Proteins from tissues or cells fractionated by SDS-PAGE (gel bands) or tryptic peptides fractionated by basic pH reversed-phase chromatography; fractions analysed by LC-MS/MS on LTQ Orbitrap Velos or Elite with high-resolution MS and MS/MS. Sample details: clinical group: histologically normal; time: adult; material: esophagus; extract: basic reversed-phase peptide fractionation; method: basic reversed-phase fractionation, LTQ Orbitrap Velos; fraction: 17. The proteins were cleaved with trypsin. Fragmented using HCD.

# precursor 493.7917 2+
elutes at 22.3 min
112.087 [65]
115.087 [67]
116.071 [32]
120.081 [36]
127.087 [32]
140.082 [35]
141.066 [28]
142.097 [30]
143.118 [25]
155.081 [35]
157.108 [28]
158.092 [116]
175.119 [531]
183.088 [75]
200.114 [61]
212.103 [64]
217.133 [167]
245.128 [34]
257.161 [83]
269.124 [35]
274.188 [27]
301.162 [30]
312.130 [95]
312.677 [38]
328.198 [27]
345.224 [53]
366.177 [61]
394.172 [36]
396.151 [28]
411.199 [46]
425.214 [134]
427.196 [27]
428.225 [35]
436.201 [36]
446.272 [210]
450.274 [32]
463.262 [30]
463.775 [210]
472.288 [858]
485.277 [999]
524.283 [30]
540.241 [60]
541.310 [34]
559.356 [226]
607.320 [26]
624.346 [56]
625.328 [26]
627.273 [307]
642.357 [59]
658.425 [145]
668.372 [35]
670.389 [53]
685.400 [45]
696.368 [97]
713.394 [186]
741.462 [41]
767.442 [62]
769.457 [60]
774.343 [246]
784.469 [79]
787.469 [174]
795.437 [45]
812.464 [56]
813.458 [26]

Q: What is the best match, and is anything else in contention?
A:
1. (carb)-REVITAVR	0.99

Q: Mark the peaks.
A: prec-NH3(2+) = 485.277, y1 = 175.119, y5 = 559.356, y4 = 446.272, b6 = 713.394, y7 = 787.469, y6 = 658.425, y1-NH3 = 158.092, b6-NH3 = 696.368, b2-NH3 = 312.130, y2-NH3 = 257.161, a7 = 784.469, imm. R-NH3 = 112.087, b1 = 200.114, y7-H2O = 769.457, b5 = 642.357, b5-H2O = 624.346, b7 = 812.464, y3 = 345.224, b3-NH3 = 411.199, b7-NH3 = 795.437, a6 = 685.400, b5-H2O(2+) = 312.677, b3 = 428.225, b4 = 541.310, b4-NH3 = 524.283, a2 = 301.162, y1-H2O = 157.108, y3-NH3 = 328.198, y2 = 274.188, b5-NH3 = 625.328

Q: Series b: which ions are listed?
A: b1, b3, b4, b5, b6 and b7.

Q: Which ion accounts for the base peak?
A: Assignment for m/z 485.277: prec-NH3(2+), i.e. the whole peptide after loss of ammonia.